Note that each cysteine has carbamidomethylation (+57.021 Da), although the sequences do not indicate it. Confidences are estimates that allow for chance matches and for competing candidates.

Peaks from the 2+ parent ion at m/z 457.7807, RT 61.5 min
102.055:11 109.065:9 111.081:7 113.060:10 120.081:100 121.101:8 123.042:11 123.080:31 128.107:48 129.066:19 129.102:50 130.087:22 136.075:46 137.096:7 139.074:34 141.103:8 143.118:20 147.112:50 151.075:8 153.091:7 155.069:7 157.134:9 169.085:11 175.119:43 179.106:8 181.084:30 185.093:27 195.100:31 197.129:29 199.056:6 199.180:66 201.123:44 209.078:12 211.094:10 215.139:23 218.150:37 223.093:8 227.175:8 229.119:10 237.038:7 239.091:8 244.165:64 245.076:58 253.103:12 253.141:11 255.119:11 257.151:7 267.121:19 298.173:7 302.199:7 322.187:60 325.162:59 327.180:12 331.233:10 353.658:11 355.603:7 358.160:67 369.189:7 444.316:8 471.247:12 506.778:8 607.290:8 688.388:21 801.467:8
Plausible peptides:
1) LLDELLAK, 99%
Formula: C42H75N9O13
Monoisotopic mass: 913.5484 Da
Error: -1.7 ppm
Intensity explained: 29%
Peak labels: immonium E at 102.06, y1-H2O at 129.10, y1-NH3 at 130.09, y1 at 147.11, a2 at 199.18, y2-NH3 at 201.12, y2 at 218.15, b2 at 227.18, y3 at 331.23, int LDE at 358.16, y4 at 444.32, b4 at 471.25, y6 at 688.39, y7 at 801.47

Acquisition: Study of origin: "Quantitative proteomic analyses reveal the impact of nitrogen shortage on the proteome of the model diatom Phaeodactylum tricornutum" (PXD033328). Sample: Phaeodactylum tricornutum. Sample conditions: strain: Pt1 CCMP2561; material: cells; time: 7 days. Protein digestion was performed with trypsin. The spectra come from Q Exactive HF, and fragmentation was by HCD.